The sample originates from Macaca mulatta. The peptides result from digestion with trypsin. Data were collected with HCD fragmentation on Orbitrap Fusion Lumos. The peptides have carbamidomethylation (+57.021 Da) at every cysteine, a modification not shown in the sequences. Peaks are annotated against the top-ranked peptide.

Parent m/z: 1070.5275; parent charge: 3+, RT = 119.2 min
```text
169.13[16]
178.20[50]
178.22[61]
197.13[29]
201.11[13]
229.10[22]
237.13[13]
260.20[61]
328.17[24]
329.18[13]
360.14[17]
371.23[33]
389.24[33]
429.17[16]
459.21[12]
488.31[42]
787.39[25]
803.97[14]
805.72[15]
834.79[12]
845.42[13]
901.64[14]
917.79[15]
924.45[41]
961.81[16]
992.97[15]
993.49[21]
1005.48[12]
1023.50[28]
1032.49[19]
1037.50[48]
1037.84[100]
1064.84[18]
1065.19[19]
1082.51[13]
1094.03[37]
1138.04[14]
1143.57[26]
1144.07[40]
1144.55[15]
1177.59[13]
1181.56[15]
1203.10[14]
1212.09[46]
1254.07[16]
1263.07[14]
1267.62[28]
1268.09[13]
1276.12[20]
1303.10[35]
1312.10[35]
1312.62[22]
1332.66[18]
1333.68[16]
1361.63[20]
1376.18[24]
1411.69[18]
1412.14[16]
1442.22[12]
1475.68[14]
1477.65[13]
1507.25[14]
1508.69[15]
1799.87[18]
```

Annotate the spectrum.
y2 at 260.20, y3 at 389.24, y4 at 488.31, y10 at 1177.59, y16²⁺ at 992.97, y18²⁺ at 1094.03, y19²⁺ at 1143.57, y20²⁺ at 1212.09, y21²⁺ at 1276.12, y22²⁺ at 1332.66, y23²⁺ at 1376.18, y25²⁺ at 1507.25, y26³⁺ at 1037.50, b2 at 197.13, b3 at 328.17, b4 at 459.21, b7 at 787.39, b8 at 924.45, b9 at 1023.50, b19²⁺ at 1138.04, b20²⁺ at 1181.56, b22²⁺ at 1312.10, b23²⁺ at 1361.63, b25²⁺ at 1475.68, y3-H2O at 371.23, y20-H2O²⁺ at 1203.10, y21-NH3²⁺ at 1267.62, b9-H2O at 1005.48, b22-H2O²⁺ at 1303.10, a2 at 169.13, parent-NH3³⁺ at 1064.84, internal-PM-CO at 201.11, internal-PM at 229.10, internal-HV at 237.13, internal-PMM at 360.14, y26³⁺ iso1 at 1037.84, y19²⁺ iso1 at 1144.07

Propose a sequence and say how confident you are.
VPMMSLQHVTTPYFRDEELSCTVVELK (99%)